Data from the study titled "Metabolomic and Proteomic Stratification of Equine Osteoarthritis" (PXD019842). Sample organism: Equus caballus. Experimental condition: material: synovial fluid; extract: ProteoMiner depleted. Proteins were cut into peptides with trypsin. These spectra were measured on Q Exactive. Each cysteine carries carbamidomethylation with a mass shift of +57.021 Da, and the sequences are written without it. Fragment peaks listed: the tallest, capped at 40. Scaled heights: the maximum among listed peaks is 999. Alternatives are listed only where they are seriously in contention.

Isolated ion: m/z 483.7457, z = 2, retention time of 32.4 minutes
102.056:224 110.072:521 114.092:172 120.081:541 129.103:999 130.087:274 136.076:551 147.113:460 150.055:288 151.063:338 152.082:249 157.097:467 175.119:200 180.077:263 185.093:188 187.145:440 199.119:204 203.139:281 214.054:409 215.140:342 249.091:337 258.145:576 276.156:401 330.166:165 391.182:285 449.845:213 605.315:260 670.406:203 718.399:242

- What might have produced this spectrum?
  TM(ox)ITLDEK
P(correct): 99%

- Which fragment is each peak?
  y1 +K at 147.11; y2 +E at 276.16; y3 +D at 391.18; y5 +TL at 605.32; y6 +I at 718.40; b2 +TM(ox) at 249.09; y1-H2O at 129.10; y1-NH3 at 130.09; y2-H2O at 258.15; b2-CH4SO at 185.09; internal-TLD at 330.17; imm E at 102.06

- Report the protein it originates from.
  Mimecan (OGN, F6PVJ6), residues 80 to 87.

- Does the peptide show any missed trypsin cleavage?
  None were missed.

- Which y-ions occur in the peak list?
  y1, y2, y3, y5 and y6.

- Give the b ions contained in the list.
  b2.